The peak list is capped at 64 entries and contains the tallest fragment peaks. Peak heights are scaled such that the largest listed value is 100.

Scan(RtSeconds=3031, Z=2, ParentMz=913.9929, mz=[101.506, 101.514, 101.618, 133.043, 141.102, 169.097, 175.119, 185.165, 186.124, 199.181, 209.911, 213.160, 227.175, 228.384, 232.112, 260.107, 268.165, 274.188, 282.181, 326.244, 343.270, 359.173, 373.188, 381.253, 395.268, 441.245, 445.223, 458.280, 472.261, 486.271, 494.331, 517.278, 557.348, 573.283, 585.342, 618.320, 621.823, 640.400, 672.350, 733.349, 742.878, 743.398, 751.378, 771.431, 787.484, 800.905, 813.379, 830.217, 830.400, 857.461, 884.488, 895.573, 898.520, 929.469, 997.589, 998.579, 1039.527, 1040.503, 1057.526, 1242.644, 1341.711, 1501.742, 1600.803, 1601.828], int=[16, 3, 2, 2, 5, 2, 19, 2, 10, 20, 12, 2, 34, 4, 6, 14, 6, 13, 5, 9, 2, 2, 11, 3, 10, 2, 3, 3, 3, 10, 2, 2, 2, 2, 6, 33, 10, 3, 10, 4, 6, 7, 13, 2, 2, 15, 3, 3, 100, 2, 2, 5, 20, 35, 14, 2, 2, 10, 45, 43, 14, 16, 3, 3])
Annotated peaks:
175.119 y1
274.188 y2
517.278 y4
618.320 y5
733.349 y6
830.400 y7
929.469 y8
1057.526 y9
1242.644 y10
621.823 y10^2
1341.711 y11
1501.742 y12
751.378 y12^2
1600.803 y13
800.905 y13^2
857.461 y14^2
227.175 b2
326.244 b3
486.271 b4
585.342 b5
898.520 b7
997.589 b8
813.379 y7-NH3
1039.527 y9-H2O
1040.503 y9-NH3
441.245 b7-NH3^2
199.181 a2
458.280 a4
557.348 a5
185.165 internal LV-CO
213.160 internal LV
232.112 internal VC[+57.0215]-CO
260.107 internal VC[+57.0215]
359.173 internal VC[+57.0215]V
373.188 internal LVC[+57.0215]
445.223 internal C[+57.0215]VK[+57.0215]
472.261 internal LVC[+57.0215]V
573.283 internal C[+57.0215]VK[+57.0215]Q
133.043 imm. C(cam)
Peptide call: ILVC[+57.0215]VK[+57.0215]QVPDTNEVR, probability 0.90
Mass error: -0.4 ppm; Bonds covered: 13 of 14; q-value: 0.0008; Protein: Electron transfer flavoprotein small subunit (etfB1, Q188I4); Location: 3-17; Organism: Clostridioides difficile; Neutral mass: 1825.971 Da; Order not shown by the fragments: N12-E13

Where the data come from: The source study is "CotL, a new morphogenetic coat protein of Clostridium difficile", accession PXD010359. Organism: Clostridioides difficile 630. Recorded for this sample: strain: 630; material: spores; extract: total spore proteins, urea 8 M. Digestion was done with trypsin. Which instrument and fragmentation? Q Exactive HF and HCD.